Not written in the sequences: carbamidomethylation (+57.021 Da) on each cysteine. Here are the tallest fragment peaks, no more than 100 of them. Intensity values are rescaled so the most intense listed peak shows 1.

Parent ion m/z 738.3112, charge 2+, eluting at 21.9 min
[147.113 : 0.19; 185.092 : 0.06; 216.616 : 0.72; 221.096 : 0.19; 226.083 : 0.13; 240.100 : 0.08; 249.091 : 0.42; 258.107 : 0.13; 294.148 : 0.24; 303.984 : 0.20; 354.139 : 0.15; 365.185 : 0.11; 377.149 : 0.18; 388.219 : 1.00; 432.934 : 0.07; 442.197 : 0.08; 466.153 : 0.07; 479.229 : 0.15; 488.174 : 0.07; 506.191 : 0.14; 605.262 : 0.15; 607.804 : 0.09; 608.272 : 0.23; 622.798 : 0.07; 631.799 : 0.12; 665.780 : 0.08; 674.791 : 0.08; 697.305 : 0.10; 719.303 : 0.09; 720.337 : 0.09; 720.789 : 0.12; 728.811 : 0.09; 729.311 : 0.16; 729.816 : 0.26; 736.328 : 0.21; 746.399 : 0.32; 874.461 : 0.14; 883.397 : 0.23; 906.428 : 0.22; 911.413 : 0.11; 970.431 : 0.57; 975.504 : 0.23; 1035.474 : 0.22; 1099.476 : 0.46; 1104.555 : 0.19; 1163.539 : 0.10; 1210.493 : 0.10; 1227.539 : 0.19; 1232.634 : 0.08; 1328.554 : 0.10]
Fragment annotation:
| m/z | ion |
|---|---|
| 970.431 | y8 |
| 1099.476 | y9 |
| 249.091 | b2 |
| 729.816 | p-18^2+ isotope |
| 294.148 | y2 |
| 608.272 | y5 |
| 883.397 | y7 |
| 1035.474 | y9-64 |
| 906.428 | y8-64 |
| 736.328 | y6 |
| 221.096 | a2 |
| 1227.539 | y10 |
| 147.113 | y1 |
| 377.149 | b3 |
| 729.311 | p-18^2+ |
| 605.262 | y10-18^2+ |
| 479.229 | y4 |
| 506.191 | b4 |
| 258.107 | int(QE) |
| 365.185 | y3 |
| 1163.539 | y10-64 |
| 1210.493 | y10-17 |
| 719.303 | y6-17 |
| 240.100 | int(QE-18) |
| 442.197 | y7^2+ |
| 185.092 | b2-64 |
ID: M(ox)TQESFQENAM(ox)K
Estimated probability: 0.99
Modified residues: oxidation on M1 and oxidation on M11; Chemical formula: C59H94N16O24S2; Theoretical neutral mass: 1474.6068 Da; Mass error: +0.7 ppm; Explained intensity: 54%; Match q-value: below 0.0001; Taxon: Bos taurus

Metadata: The sample was prepared from Bos taurus. Experimental condition: material: testes parenchyma. For digestion, trypsin was used. These are HCD spectra acquired on Q Exactive.